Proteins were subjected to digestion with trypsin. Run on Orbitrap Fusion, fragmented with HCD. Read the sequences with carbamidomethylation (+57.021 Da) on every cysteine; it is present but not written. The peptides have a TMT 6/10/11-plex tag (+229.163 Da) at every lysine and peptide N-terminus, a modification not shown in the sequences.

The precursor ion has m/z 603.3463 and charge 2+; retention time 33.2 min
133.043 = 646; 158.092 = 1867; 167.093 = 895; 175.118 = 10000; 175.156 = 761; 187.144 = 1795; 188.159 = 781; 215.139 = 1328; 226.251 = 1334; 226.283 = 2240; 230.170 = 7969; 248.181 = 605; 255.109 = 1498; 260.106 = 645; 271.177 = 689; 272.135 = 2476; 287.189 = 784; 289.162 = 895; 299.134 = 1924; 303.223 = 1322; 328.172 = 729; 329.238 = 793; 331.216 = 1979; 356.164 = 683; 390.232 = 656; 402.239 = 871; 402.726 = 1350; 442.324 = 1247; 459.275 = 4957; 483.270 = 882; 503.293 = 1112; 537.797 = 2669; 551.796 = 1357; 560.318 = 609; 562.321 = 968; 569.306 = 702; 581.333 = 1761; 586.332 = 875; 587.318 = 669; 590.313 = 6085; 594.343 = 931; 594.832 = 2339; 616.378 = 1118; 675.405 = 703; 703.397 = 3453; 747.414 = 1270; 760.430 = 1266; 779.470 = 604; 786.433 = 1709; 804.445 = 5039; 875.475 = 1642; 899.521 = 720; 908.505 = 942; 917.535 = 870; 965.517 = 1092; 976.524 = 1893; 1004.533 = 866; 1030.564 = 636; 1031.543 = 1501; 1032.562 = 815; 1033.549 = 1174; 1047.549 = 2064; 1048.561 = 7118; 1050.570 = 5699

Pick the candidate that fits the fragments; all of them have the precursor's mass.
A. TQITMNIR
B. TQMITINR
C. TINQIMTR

(B)
b and y ions matched to peaks: 7 for A, 13 for B and 3 for C.

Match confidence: almost certain, 99%
Identified fragments: y1 = 175.118 | y2 = 289.162 | y3 = 402.239 | y4 = 503.293 | y5 = 616.378 | y6 = 747.414 | y7 = 875.475 | b1 = 331.216 | b2 = 459.275 | b3 = 590.313 | b4 = 703.397 | b5 = 804.445 | b6 = 917.535 | y1-NH3 = 158.092 | y2-NH3 = 272.135 | b5-H2O = 786.433 | b6-H2O = 899.521 | a1 = 303.223 | a3 = 562.321 | a4 = 675.405 | precursor-H2O(2+) = 594.343 | precursor-NH3(2+) = 594.832 | int. IT-CO = 187.144 | int. IT = 215.139 | int. QM = 260.106 | cleaved tag = 230.170